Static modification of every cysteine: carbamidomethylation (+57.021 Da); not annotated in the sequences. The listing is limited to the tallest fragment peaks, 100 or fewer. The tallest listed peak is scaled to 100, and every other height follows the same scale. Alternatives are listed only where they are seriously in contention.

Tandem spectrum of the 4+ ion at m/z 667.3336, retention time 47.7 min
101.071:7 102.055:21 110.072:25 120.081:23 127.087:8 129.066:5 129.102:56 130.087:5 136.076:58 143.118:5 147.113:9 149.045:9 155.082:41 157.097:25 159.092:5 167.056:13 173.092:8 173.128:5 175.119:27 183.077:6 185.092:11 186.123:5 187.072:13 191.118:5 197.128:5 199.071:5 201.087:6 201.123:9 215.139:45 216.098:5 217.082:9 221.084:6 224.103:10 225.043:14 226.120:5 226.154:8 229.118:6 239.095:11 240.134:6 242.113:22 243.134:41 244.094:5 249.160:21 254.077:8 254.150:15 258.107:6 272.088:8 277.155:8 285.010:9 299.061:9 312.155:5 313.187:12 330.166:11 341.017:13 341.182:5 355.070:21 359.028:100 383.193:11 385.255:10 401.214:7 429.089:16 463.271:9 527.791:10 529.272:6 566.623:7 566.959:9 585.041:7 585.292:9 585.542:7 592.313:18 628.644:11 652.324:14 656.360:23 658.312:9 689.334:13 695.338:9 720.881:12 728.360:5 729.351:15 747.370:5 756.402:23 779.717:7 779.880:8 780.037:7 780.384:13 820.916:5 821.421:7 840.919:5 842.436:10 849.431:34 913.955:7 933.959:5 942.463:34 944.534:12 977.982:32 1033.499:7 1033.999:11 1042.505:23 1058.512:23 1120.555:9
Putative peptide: LESPGVEAGEGEAEKEEAGAQGRPLR
Estimated probability: 99%
Other possibilities: -
PTMs: none
Calculated mass: 2665.2944 Da
Error: +4.1 ppm
Taxon: Homo sapiens
Measured neutral mass: 2665.305 Da
Annotation: a2 = 215.139; b2 = 243.134; y18++ = 942.463; y16++ = 849.431; y19++ = 977.982; y1 = 175.119; y20++ = 1042.505; y12++ = 656.360; y14++ = 756.402; internal SPG = 242.113; imm(E) = 102.055; y11++ = 592.313; internal PGV = 254.150; y19+++ = 652.324; y13++ = 720.881; b3 = 330.166; y18+++ = 628.644; internal PGVE = 383.193; y20-NH3++ = 1033.999; y10++ = 527.791; y3 = 385.255; internal SPG-H2O = 224.103; y20+++ = 695.338; y23++++ iso1 = 585.292; y22++ = 1120.555; y9++ = 463.271; y16+++ iso1 = 566.959; y16+++ = 566.623; y23++++ iso2 = 585.542; y20-H2O++ = 1033.499; y23+++ = 779.717; y15++ iso1 = 821.421; y23++++ = 585.041; imm(Q) = 101.071; y17++ = 913.955; internal EAG = 258.107; internal GEG = 244.094; y22+++ = 747.370; y18-NH3++ = 933.959; y21+++ = 728.360; y15++ = 820.916; b3-H2O = 312.155; internal SPGV = 341.182; y16-NH3++ = 840.919

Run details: Sample source (organism): Homo sapiens. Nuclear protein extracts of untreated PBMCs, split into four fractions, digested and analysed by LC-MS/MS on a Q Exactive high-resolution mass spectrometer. Experimental condition: material: peripheral blood mononuclear cells; treatment: untreated control; extract: nuclear proteins; method: Q Exactive LC-MS/MS. The spectra were recorded with HCD fragmentation.